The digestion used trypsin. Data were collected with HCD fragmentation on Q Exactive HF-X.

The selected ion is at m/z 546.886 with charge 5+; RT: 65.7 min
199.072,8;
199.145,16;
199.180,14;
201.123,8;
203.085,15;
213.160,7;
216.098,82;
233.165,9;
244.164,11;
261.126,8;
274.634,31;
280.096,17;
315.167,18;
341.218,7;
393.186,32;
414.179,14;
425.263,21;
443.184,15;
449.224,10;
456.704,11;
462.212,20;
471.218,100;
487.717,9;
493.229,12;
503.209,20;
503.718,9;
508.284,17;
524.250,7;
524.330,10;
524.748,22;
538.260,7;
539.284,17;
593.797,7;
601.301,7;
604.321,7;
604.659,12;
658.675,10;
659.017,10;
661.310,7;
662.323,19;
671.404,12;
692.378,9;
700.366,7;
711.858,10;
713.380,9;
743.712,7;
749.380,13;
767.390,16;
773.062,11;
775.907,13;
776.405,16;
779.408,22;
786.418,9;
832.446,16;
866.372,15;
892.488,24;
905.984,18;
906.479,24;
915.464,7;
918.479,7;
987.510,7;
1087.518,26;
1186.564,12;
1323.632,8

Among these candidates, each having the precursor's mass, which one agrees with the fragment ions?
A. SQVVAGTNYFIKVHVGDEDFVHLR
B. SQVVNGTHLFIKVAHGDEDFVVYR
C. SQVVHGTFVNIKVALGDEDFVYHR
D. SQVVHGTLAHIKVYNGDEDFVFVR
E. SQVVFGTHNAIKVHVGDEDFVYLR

SQVVAGTNYFIKVHVGDEDFVHLR, choice A. How many b and y ions match? 21 for A, 3 for B, 4 for C, 3 for D and 3 for E.

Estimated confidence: high
Labelled peaks: y3 = 425.263, y4 = 524.330, y5 = 671.404, y6 = 786.418, y7 = 915.464, y9 = 1087.518, y10 = 1186.564, y10++ = 593.797, y11 = 1323.632, y11++ = 662.323, y12++ = 711.858, y13++ = 775.907, y14++ = 832.446, y15++ = 905.984, y15+++ = 604.321, y16++ = 987.510, y16+++ = 658.675, y19+++ = 749.380, y20+++ = 773.062, b2 = 216.098, b3 = 315.167, y7-H2O++ = 449.224, y13-NH3++ = 767.390, b2-NH3 = 199.072, y15+++ isotope = 604.659, y13++ isotope = 776.405, y15++ isotope = 906.479